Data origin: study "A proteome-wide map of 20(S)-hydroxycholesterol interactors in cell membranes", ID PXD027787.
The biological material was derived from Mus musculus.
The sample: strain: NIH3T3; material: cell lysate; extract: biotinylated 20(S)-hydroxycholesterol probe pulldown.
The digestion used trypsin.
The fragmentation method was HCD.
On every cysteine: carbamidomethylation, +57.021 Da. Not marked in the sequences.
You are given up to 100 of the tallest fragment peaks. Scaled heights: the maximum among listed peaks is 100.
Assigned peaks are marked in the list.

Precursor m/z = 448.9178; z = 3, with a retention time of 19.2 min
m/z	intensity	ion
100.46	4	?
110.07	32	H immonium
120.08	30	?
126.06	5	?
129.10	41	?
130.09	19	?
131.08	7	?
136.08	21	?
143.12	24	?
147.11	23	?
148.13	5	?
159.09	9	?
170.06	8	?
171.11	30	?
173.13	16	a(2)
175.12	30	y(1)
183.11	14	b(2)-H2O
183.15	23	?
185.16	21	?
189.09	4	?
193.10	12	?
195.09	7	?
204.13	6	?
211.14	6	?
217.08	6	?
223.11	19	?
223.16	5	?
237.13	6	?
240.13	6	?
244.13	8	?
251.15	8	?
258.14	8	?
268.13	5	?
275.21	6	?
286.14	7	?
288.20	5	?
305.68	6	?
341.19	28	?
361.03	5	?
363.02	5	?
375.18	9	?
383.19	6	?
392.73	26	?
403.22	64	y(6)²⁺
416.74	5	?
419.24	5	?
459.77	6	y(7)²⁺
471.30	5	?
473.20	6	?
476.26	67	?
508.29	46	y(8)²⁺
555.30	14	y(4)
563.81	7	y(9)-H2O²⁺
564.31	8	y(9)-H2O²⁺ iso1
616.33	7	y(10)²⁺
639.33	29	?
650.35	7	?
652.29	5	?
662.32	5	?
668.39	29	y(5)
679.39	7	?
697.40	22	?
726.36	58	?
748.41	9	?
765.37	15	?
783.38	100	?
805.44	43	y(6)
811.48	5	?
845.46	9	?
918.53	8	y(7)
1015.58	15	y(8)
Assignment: ISEPLHIH(ox)QVR
ID confidence: likely, 70%
Neutral mass: 1343.732 Da